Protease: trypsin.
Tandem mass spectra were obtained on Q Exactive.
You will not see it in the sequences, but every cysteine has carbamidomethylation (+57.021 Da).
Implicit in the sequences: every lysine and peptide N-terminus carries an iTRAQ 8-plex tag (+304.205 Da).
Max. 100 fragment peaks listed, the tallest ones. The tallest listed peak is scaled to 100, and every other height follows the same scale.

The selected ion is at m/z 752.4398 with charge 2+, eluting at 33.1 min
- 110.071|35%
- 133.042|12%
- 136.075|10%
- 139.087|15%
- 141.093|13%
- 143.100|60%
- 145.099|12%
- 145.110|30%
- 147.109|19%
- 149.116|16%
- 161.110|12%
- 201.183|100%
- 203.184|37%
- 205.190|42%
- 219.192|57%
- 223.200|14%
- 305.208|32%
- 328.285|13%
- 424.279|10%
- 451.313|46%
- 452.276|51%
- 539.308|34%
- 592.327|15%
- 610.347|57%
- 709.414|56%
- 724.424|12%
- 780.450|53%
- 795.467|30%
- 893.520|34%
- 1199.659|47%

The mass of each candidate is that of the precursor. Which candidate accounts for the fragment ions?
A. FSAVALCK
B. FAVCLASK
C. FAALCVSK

A, namely FSAVALCK.

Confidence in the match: very high
Annotation:
ion	m/z
Imm-C(cam)	133.042
tag ion	305.208
a1	424.279
y1	451.313
b1	452.276
b2	539.308
b3-H2O	592.327
b3	610.347
b4	709.414
y3	724.424
b5	780.450
y4	795.467
b6	893.520